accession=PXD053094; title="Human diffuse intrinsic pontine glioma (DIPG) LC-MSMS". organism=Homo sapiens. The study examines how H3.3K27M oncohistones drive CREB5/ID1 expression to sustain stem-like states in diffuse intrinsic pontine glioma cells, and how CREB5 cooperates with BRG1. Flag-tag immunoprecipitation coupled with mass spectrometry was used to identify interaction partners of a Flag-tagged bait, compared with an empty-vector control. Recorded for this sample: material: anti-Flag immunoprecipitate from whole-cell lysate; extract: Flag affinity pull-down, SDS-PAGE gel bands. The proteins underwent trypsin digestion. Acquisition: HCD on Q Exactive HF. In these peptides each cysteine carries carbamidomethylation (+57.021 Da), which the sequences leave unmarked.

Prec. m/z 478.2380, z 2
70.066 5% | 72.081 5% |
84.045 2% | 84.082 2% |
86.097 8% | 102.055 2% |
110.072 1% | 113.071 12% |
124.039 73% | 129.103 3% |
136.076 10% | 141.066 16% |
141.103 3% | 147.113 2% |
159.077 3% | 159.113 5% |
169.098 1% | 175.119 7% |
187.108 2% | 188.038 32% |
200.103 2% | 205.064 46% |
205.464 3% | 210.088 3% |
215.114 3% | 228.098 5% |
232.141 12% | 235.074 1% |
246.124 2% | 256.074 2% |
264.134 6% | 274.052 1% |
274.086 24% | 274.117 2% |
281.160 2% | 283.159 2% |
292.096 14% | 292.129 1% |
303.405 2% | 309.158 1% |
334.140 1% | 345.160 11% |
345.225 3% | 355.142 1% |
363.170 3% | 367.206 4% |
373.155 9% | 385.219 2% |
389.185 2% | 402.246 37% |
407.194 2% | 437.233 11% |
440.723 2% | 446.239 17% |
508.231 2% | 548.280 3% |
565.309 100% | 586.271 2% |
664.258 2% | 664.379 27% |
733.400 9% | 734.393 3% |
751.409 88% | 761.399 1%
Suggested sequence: GM[+15.9949]SVYGLGR (near certain)
PTMs: oxidation on M2
Monoisotopic mass: 954.4593 Da
Explained intensity: 69%
Cleavages seen: 7 of 8
Protein match: Calponin-3 (CNN3, Q15417)
Protein positions: 257-265
Organism: Homo sapiens
Neutral mass: 954.461 Da
Marked peaks: y5 565.31, y7 751.41, b2 205.06, y4 402.25, y6 664.38, b3-H2O 274.09, p-CH4SO(2+) 446.24, b2-CH4SO 141.07, b3 292.10, y2 232.14, Imm-Y 136.08, b4-H2O 373.16, y7-H2O 733.40, Imm-L/I 86.10, y1 175.12, Imm-V 72.08, b3-CH4SO 228.10, int(SV-CO) 159.11, y7-H2O(2+) 367.21, y5-NH3 548.28, y3 345.23, y2-NH3 215.11, y4-NH3 385.22, int(SV) 187.11, y5(2+) 283.16, y8-H2O(2+) 440.72, int(SVYG) 407.19, int(SV-H2O) 169.10, int(M[+15.9949]S) 235.07